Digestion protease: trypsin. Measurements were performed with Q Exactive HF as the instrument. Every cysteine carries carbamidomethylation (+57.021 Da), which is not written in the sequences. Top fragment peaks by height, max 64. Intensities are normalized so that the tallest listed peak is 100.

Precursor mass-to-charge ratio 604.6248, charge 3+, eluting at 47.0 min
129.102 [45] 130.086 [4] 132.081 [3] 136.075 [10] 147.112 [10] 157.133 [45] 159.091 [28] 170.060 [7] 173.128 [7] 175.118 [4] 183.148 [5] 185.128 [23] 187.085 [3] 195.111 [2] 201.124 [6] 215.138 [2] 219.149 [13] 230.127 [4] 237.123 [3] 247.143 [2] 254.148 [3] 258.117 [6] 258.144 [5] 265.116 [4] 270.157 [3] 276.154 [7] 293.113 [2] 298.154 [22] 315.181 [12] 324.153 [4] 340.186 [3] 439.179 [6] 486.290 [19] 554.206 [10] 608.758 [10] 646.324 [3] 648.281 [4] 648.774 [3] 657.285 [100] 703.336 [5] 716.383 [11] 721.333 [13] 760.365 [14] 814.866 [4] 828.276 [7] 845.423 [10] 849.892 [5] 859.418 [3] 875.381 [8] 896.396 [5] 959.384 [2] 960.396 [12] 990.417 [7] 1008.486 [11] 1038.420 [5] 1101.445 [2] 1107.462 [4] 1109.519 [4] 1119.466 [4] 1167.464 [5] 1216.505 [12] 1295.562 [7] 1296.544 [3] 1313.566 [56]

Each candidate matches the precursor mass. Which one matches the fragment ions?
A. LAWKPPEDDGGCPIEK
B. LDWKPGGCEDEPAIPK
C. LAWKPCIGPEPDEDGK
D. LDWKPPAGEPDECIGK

Chosen: A (LAWKPPEDDGGCPIEK). Matched b and y ions: 17 for A, 2 for B, 8 for C and 3 for D.

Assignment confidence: 0.99
Peak assignments:
ion	m/z
y_12++	657.285
y_12	1313.566
a_2	157.133
y_1-H2O	129.102
Imm-W	159.091
b_2	185.128
y_4	486.290
y_7	760.365
y_13++	721.333
int(WK)	315.181
y_11	1216.505
int(PPEDD)	554.206
y_1	147.112
y_11++	608.758
y_8	875.381
y_9	990.417
y_2	276.154
y_12-H2O	1295.562
int(PPED)	439.179
y_15++	849.892
y_6	703.336
y_2-H2O	258.144
y_1-NH3	130.086
y_10	1119.466
y_12-H2O++	648.281
int(PPE)	324.153
b_10	1109.519
y_12-NH3	1296.544
y_5	646.324
y_12-NH3++	648.774
int(PIE)	340.186
int(PP)	195.111
y_10-H2O	1101.445